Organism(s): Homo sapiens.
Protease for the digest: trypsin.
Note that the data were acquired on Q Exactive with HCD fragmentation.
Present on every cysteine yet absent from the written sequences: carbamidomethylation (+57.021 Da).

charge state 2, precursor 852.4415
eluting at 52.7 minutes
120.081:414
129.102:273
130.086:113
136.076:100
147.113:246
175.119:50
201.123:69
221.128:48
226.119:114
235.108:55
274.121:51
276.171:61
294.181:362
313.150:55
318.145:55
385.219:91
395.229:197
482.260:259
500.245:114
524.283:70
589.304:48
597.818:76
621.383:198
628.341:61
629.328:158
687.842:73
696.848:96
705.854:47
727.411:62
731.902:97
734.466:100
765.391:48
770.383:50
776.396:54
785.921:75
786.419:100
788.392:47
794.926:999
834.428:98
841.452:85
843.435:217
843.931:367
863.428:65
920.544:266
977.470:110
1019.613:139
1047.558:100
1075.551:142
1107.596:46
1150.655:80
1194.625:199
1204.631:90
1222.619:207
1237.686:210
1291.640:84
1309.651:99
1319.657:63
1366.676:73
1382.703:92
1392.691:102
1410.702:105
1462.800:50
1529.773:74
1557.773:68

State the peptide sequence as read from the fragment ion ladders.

The precursor ion at m/z 852.4415 carries charge 2+, so its neutral mass is 1702.868 Da.

y ions: C-terminus first, starting mass water plus a proton (19.018):
y1 147.113: +128.095 = K
y2 294.181: +147.068 = F
y3 395.229: +101.048 = T
y4 482.260: +87.031 = S
y5 629.328: +147.068 = F
y6 776.396: +147.068 = F
y7 863.428: +87.032 = S
y8 977.470: +114.042 = N
y10 1204.631: +227.161 = tentatively K + V, order unknown
y11 1319.657: +115.026 = D
Between the last y ion and the whole peptide (MH+): 384.22 = an unread stretch

b-ion ladder, read starting at the N-terminus, from a single proton (1.007):
b 385.219: +384.212 = an unread stretch
b 500.245: +115.026 = D
b 628.341: +128.096 = K
b 727.411: +99.070 = V
b 841.452: +114.041 = N
b 1075.551: +234.099 = tentatively A + Y, or F + S, or H + P, order unknown
b 1222.619: +147.068 = F
b 1309.651: +87.032 = S
b 1410.702: +101.051 = T
b 1557.773: +147.071 = F
From the end of the b ladder to the whole peptide (MH+, less water): 128.09 = K

Result: [gap 384.212]DKVNSFFSTFK, incomplete where a mass is shown.

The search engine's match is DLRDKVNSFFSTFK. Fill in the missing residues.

384.212: DLR, 384.212 by calculation
Calculated mass 1702.868 Da; observed 1702.868 Da.

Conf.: high
Identified fragments: 120.081 = imm(F); 129.102 = y1-H2O; 130.086 = y1-NH3; 147.113 = y1; 201.123 = a2; 235.108 = internal-SF; 276.171 = y2-H2O; 294.181 = y2; 385.219 = b3; 395.229 = y3; 482.260 = y4; 500.245 = b4; 628.341 = b5; 629.328 = y5; 696.848 = b12-H2O^2+; 705.854 = b12^2+; 727.411 = b6; 770.383 = b13-H2O^2+; 776.396 = y6; 785.921 = y13-H2O^2+; 786.419 = y13-NH3^2+; 794.926 = y13^2+; 841.452 = b7; 843.435 = precursor-H2O^2+; 843.931 = precursor-NH3^2+; 863.428 = y7; 977.470 = y8; 1047.558 = a9; 1075.551 = b9; 1194.625 = a10; 1204.631 = y10; 1222.619 = b10; 1291.640 = b11-H2O; 1309.651 = b11; 1319.657 = y11; 1382.703 = a12; 1392.691 = b12-H2O; 1410.702 = b12; 1529.773 = a13; 1557.773 = b13